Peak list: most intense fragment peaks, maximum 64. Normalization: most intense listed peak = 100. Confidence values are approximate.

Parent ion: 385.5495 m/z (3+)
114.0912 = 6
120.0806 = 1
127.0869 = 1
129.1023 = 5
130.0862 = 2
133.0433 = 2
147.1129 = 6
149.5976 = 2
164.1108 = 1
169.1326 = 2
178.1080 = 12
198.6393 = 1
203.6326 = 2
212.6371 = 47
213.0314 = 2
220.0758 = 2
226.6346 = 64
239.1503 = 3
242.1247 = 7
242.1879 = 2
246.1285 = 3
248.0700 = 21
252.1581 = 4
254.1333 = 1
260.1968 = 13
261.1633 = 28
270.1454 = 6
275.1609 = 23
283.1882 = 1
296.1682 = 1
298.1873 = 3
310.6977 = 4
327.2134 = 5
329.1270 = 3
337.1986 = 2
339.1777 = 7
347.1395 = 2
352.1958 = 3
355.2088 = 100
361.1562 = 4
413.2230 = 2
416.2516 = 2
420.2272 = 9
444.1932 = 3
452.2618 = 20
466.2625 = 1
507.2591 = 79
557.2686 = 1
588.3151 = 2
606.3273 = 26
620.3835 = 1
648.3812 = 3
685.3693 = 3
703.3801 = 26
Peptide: [Acetyl]-VRGPPVSC[Carbamidomethyl]IK
Posterior probability: 99%
Mods: acetylation on the N-terminus and carbamidomethylation on C8
Calculated mass: 1153.6278 Da
Precursor error: -0.9 ppm
Share of listed intensity explained: 78%
Backbone bonds with an ion: 8 of 9
Species: Homo sapiens
Stretches of unproven order: V1-R2
Fragment annotation:
114.0912 = 6 "a1"
120.0806 = 1 "n/a"
127.0869 = 1 "n/a"
129.1023 = 5 "y1-H2O"
130.0862 = 2 "y1-NH3"
133.0433 = 2 "imm(C(cam))"
147.1129 = 6 "y1"
149.5976 = 2 "b2++"
164.1108 = 1 "n/a"
169.1326 = 2 "n/a"
178.1080 = 12 "b3++"
198.6393 = 1 "n/a"
203.6326 = 2 "n/a"
212.6371 = 47 "n/a"
213.0314 = 2 "n/a"
220.0758 = 2 "SC[Carbamidomethyl]-CO internal"
226.6346 = 64 "b4++"
239.1503 = 3 "n/a"
242.1247 = 7 "n/a"
242.1879 = 2 "y2-H2O"
246.1285 = 3 "n/a"
248.0700 = 21 "SC[Carbamidomethyl] internal"
252.1581 = 4 "n/a"
254.1333 = 1 "y4++"
260.1968 = 13 "y2"
261.1633 = 28 "n/a"
270.1454 = 6 "n/a"
275.1609 = 23 "b5++"
283.1882 = 1 "n/a"
296.1682 = 1 "n/a"
298.1873 = 3 "b2"
310.6977 = 4 "n/a"
327.2134 = 5 "a3"
329.1270 = 3 "VSC[Carbamidomethyl]-H2O internal"
337.1986 = 2 "b3-H2O"
339.1777 = 7 "n/a"
347.1395 = 2 "VSC[Carbamidomethyl] internal"
352.1958 = 3 "y6++"
355.2088 = 100 "b3"
361.1562 = 4 "SC[Carbamidomethyl]I internal"
413.2230 = 2 "n/a"
416.2516 = 2 "n/a"
420.2272 = 9 "y3"
444.1932 = 3 "PVSC[Carbamidomethyl] internal"
452.2618 = 20 "b4"
466.2625 = 1 "n/a"
507.2591 = 79 "y4"
557.2686 = 1 "n/a"
588.3151 = 2 "y5-H2O"
606.3273 = 26 "y5"
620.3835 = 1 "a6"
648.3812 = 3 "b6"
685.3693 = 3 "y6-H2O"
703.3801 = 26 "y6"

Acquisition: Taxonomy: Homo sapiens. The protease used was trypsin. Fragmentation = HCD.